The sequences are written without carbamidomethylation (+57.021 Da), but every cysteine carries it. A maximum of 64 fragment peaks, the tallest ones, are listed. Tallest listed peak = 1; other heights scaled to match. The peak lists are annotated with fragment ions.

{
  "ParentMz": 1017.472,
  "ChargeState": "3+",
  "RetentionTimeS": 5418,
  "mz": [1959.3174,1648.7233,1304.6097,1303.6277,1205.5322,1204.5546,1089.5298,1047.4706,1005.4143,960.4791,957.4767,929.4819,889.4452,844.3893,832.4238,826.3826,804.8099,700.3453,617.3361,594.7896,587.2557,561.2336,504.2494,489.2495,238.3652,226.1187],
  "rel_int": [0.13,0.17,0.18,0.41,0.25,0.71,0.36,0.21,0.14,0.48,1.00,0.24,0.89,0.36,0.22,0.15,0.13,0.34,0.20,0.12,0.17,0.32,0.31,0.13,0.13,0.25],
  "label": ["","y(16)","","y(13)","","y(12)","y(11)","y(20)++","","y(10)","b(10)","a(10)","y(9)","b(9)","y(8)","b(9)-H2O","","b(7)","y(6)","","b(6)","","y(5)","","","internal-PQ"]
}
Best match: SGAHSFISGLPQGYDTEVDEAGSQLSGGQR [0.90]
Modifications: none | Elemental formula: C128H196N38O49 | Explained intensity: 81% | Cleavages seen: 13 of 29 | Protein match: Antigen peptide transporter 1 (TAP1, Q03518) | Protein's organism: Homo sapiens | Measured neutral mass: 3049.394 Da | Order taken from the database: S1-F6, S8-G9, P11-Y14, D15-E17, S23-Q24, S26-R30

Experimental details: Biological source: Homo sapiens. Sample details: material: retinal pigment epithelium, organelle-enriched fraction; clinical group: no AMD (Minnesota Grading System stage 1). The digestion used trypsin. Instrument for these spectra: Orbitrap Fusion Lumos.